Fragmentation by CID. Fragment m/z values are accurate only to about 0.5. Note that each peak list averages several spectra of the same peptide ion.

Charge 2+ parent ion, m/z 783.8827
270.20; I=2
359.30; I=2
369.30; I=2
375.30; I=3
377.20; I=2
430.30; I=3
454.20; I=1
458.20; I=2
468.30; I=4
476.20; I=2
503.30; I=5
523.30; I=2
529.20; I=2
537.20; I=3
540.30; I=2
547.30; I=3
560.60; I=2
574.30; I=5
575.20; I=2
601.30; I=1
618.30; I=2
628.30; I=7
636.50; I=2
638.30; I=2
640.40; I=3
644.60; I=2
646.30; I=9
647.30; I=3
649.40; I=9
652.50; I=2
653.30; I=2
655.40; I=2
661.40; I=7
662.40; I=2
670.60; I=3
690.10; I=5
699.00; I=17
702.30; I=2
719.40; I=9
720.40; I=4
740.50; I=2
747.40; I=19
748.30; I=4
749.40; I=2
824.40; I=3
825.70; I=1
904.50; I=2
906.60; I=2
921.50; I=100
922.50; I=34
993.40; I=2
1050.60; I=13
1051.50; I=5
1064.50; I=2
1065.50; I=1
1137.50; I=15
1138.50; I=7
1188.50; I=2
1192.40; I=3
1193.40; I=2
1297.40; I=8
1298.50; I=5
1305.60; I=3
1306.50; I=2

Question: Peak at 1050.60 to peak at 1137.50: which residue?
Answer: The interval measures 86.90 and matches serine (S), residue mass 87.03.

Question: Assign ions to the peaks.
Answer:
m/z 375.30: y3
m/z 503.30: y4
m/z 574.30: y5
m/z 661.40: y6
m/z 824.40: y7
m/z 921.50: y8
m/z 1050.60: y9
m/z 1137.50: y10
m/z 1297.40: y11
m/z 649.40: y11^2
m/z 699.00: y12^2
m/z 270.20: b3
m/z 430.30: b4
m/z 646.30: b6
m/z 993.40: b9
m/z 1064.50: b10
m/z 1192.40: b11
m/z 1305.60: b12
m/z 628.30: b6-H2O
m/z 618.30: a6
m/z 575.20: y5 isotope
m/z 647.30: b6 isotope
m/z 662.40: y6 isotope
m/z 922.50: y8 isotope
m/z 1051.50: y9 isotope
m/z 1065.50: b10 isotope
m/z 1138.50: y10 isotope
m/z 1193.40: b11 isotope
m/z 1298.50: y11 isotope
m/z 1306.50: b12 isotope

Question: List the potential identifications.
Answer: AVVC(cam)SEPYSAQLSR
Probability correct: 0.99
Alternatives: none

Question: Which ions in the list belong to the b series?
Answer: b3, b4, b6, b9, b10, b11 and b12.